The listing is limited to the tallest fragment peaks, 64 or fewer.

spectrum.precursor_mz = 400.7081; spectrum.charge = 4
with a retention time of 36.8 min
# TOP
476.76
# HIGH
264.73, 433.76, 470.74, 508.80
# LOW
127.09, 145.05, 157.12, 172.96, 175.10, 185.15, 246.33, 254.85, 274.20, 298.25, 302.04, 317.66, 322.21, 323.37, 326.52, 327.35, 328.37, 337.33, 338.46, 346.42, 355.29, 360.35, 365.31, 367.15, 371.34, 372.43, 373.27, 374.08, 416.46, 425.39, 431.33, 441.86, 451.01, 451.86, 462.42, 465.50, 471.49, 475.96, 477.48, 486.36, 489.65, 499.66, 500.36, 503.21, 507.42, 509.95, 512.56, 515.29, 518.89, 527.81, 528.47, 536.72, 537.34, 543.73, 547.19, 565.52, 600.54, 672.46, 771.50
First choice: GDEVWIEKDPAKGR (99%)
Formula: C70H110N20O23; Theoretical neutral mass: 1598.8053 Da; Intensity explained: 48%; Backbone bonds with an ion: 7 of 13; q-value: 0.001; Measured neutral mass: 1598.803 Da; Residues whose order the peaks leave open: G1-D2, I6-D9, K12-R14
Fragment annotation: y1-H2O 157.12 | b2 172.96 | y5(2+) 264.73 | y3 360.35 | y4 431.33 | y11(3+) 433.76 | y12(3+) 476.76 | y9(2+) 507.42 | b9(2+) 536.72 | y10(2+) 600.54

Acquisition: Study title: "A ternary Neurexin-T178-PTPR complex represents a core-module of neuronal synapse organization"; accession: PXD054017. Organisms in this study: Mus musculus and Rattus norvegicus. The sample: material: brain membrane fraction; treatment: affinity purification with anti-GBRA1; method: Orbitrap Elite, CID top10. Cleavage enzyme: trypsin. Fragments were measured at unit resolution, so match them within 0.5 m/z.